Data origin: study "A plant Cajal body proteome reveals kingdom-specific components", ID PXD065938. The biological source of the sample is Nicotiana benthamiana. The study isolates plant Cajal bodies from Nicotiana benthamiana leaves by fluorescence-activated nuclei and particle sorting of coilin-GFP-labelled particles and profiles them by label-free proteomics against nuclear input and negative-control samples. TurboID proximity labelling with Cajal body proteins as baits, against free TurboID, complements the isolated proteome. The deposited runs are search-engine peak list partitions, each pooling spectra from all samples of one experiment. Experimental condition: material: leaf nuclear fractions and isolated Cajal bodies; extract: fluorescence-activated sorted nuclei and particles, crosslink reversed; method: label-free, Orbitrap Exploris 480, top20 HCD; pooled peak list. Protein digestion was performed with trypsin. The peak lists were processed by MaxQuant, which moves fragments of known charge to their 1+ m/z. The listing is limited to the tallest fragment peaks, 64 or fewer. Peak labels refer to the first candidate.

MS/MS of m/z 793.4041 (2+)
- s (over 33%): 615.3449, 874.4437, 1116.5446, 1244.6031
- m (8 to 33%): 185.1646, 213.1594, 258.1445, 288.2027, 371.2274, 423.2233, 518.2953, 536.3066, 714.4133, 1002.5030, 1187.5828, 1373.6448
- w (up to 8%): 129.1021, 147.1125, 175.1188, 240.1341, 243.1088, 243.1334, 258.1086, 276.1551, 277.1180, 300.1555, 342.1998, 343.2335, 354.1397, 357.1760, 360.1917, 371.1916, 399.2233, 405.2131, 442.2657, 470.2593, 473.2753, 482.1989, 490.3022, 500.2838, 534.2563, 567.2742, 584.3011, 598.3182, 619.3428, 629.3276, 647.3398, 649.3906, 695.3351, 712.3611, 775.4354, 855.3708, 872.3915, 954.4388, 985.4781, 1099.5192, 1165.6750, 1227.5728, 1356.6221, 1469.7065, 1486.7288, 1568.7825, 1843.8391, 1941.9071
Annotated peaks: 175.1188 y1 +R; 288.2027 y2 +L; 518.2953 y4 +TE; 615.3449 y5 +P; 714.4133 y6 +V; 874.4437 y7 +C[+57.0215]; 1002.5030 y8 +Q; 1116.5446 y9 +N; 1187.5828 y10 +A; 1244.6031 y11 +G; 1373.6448 y12 +E; 1486.7288 y13 +L; 213.1594 b2 +VL; 342.1998 b3 +E; 399.2233 b4 +G; 470.2593 b5 +A; 584.3011 b6 +N; 712.3611 b7 +Q; 872.3915 b8 +C[+57.0215]; 500.2838 y4-H2O; 598.3182 y5-NH3; 985.4781 y8-NH3; 1099.5192 y9-NH3; 1227.5728 y11-NH3; 1356.6221 y12-NH3; 1469.7065 y13-NH3; 567.2742 b6-NH3; 695.3351 b7-NH3; 855.3708 b8-NH3; 954.4388 b9-NH3; 185.1646 a2; 371.2274 a4; 442.2657 a5; 243.1088 int NQ; 243.1334 int LE; 258.1086 int EGA; 300.1555 int LEG; 371.1916 int LEGA
Candidate: VLEGANQC[+57.0215]VPTELR
Confidence in the match: secure
Alternatives: none found
Chemical formula: C66H112N20O23S
Precursor error: +0.4 ppm
Share of listed intensity explained: 76%
Measured neutral mass: 1584.794 Da